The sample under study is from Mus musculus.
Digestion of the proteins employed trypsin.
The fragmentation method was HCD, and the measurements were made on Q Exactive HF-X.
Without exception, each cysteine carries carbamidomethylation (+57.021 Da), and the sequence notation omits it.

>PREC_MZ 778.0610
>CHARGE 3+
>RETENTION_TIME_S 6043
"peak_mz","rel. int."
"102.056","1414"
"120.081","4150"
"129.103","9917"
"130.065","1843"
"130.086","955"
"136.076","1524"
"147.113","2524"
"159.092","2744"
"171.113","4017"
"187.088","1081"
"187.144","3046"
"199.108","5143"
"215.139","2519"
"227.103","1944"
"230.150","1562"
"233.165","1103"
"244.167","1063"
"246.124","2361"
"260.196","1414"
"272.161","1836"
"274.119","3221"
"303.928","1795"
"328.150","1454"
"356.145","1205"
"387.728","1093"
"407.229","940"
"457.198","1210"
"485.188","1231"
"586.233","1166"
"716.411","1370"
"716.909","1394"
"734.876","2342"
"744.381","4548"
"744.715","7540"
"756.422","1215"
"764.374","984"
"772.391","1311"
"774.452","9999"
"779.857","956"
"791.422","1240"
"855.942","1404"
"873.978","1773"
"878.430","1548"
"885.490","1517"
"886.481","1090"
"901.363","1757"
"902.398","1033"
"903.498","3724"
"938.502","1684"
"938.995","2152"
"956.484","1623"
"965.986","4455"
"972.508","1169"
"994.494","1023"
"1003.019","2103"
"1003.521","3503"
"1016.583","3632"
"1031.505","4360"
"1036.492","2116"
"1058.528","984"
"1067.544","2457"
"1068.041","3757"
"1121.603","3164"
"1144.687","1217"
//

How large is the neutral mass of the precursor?
The neutral mass is 2331.161 Da, from (m/z − 1.00728) × 3.

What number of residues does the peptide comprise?
Residue count: 20.

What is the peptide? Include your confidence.
- TPEEESIDWTKIEPGVNFLK 99%

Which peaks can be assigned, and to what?
102.056: imm E, 120.081: imm F, 129.103: y1-H2O, 130.086: y1-NH3, 147.113: y1, 159.092: imm W, 171.113: a2, 199.108: b2, 227.103: internal-PE, 230.150: internal-TK, 260.196: y2, 328.150: b3, 356.145: internal-PEE, 387.728: y7²⁺, 457.198: b4, 485.188: internal-PEEE, 586.233: b5, 716.411: y12²⁺, 716.909: y12²⁺ iso1, 744.381: y19³⁺, 744.715: y19³⁺ iso1, 772.391: p-NH3³⁺, 774.452: y7, 779.857: b13²⁺, 873.978: y15²⁺, 885.490: y8-H2O, 886.481: y8-NH3, 901.363: b8, 903.498: y8, 938.502: y16²⁺, 994.494: y17-NH3²⁺, 1003.019: y17²⁺, 1003.521: y17²⁺ iso1, 1016.583: y9, 1058.528: y18-H2O²⁺, 1067.544: y18²⁺, 1068.041: y18²⁺ iso1, 1144.687: y10